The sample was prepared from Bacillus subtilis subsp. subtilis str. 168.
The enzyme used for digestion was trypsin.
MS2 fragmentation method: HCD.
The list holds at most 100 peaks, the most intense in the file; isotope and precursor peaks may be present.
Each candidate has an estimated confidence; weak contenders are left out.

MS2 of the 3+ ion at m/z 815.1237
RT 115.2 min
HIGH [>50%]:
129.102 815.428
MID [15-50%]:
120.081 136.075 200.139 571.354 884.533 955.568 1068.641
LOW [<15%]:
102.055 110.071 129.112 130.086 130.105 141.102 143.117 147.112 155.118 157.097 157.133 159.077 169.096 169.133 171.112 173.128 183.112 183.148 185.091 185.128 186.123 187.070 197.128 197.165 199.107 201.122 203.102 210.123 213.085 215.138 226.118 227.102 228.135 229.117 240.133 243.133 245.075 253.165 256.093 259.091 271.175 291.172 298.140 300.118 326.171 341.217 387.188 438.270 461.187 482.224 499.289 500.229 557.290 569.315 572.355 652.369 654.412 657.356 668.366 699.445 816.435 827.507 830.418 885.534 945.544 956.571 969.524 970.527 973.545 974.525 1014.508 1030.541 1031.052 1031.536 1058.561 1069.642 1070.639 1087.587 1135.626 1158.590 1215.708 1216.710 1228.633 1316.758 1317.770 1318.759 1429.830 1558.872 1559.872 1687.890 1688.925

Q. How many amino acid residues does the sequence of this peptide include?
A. Residue count: 23.

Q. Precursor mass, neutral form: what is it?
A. Computed: 2442.349 Da. Method: (m/z − 1.00728) × 3.

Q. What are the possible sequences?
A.
1) AKAIDSAVEELTFIAGQKPVVTR [very strong, 99%]

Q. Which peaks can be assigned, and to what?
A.
571.35 → y5
699.45 → y6 +K
827.51 → y7 +Q
884.53 → y8 +G
955.57 → y9 +A
1068.64 → y10 +I
1215.71 → y11 +F
1316.76 → y12 +T
1429.83 → y13 +L
1558.87 → y14 +E
1030.54 → y19^2
200.14 → b2 +AK
271.18 → b3 +A
499.29 → b5 +ID
657.36 → b7 +SA
1014.51 → b10 +VEE
1228.63 → b12 +LT
341.22 → y6-H2O^2
183.11 → b2-NH3
253.17 → b3-H2O
387.19 → int. AIDS
102.06 → immonium E
120.08 → immonium F
129.11 → immonium R
572.36 → y5 isotope
885.53 → y8 isotope
956.57 → y9 isotope
1069.64 → y10 isotope
1070.64 → y10 2nd isotope
1216.71 → y11 isotope
1317.77 → y12 isotope
1559.87 → y14 isotope

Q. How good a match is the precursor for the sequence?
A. The expected m/z is 815.1234, making the error +0.4 ppm.

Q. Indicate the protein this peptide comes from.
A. Large ribosomal subunit protein uL5 (rplE, P12877), residues 47 to 69.